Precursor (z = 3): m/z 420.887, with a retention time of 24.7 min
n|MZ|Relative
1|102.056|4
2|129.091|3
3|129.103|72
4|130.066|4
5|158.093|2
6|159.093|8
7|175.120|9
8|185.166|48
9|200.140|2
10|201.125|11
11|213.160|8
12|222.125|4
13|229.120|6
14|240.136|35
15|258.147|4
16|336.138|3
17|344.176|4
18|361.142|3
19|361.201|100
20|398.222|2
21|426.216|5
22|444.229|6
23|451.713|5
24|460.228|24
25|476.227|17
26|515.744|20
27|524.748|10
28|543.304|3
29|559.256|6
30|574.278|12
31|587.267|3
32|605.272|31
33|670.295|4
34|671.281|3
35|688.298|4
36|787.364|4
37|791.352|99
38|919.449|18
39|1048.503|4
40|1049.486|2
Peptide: LVEKWEDWR
ID confidence: confident, 99%
PTMs: none | Elemental formula: C59H85N15O16 | Monoisotopic mass: 1259.6299 Da | Intensity explained: 80% | Bonds covered: 8 of 8 | Measured neutral mass: 1259.639 Da | Order taken from the database: none
Ion assignments:
102.056  imm(E)
158.093  y1-17
159.093  imm(W)
175.120  y1
185.166  a2
201.125  int(VE-28)
213.160  b2
229.120  int(VE)
240.136  int(EK-18)
258.147  int(EK)
344.176  y2-17
361.201  y2
426.216  int(EKW-18)
444.229  int(EKW)
451.713  y6-17^2
460.228  y6^2
476.227  y3
515.744  y7-18^2
524.748  y7^2
559.256  int(KWED)
574.278  y8^2
605.272  y4
791.352  y5
919.449  y6

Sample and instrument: Sample details: material: cells; genotype: wild type; treatment: electron donor: ethanol; dose: 20 mM; medium: sulfate basal medium with cobalt and vitamin B12; time: mid-exponential phase. Proteins were proteolysed with trypsin. Fragment spectra were generated by HCD and measured on Orbitrap Exploris 480.